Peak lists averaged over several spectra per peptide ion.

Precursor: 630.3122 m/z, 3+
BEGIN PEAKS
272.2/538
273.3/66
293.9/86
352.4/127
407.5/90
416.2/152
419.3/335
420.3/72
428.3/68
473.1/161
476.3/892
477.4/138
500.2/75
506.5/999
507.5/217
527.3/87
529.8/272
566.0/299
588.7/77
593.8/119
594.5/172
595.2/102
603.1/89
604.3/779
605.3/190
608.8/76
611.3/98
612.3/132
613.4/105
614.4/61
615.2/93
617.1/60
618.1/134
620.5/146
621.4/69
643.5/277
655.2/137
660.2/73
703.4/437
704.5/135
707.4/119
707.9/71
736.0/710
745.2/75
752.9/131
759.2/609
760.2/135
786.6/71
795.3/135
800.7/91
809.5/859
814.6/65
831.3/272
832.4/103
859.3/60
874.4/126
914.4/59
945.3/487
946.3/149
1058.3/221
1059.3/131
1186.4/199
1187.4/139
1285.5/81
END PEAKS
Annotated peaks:
mz,ion
272.2,y2
419.3,y3
476.3,y4
604.3,y5
703.4,y6
352.4,y6++
831.3,y7
416.2,y7++
566.0,y10++
615.2,y11++
500.2,b4
660.2,b5
874.4,b7
945.3,b8
1058.3,b9
529.8,b9++
1186.4,b10
593.8,b10++
1285.5,b11
643.5,b11++
707.4,b12++
736.0,b13++
809.5,b14++
473.1,b8++ or y8++
759.2,b6 or y13++
420.3,y3 isotope
477.4,y4 isotope
605.3,y5 isotope
704.5,y6 isotope
832.4,y7 isotope
946.3,b8 isotope
1059.3,b9 isotope
1187.4,b10 isotope
Call: LEEQC[Carbamidomethyl]VDALQVQGFPR
Posterior probability: 99%
PTMs: carbamidomethylation on C5
Chemical formula: C81H129N23O27S
Theoretical neutral mass: 1887.9149 Da
Share of listed intensity explained: 70%
Cleavages seen: 11 of 15
Species: Rattus norvegicus
Order not shown by the fragments: L1-Q4, P15-R16

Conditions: The sample is from Rattus norvegicus. Fragmentation technique: CID. Fragment masses are of low resolution, good to about 0.5 m/z.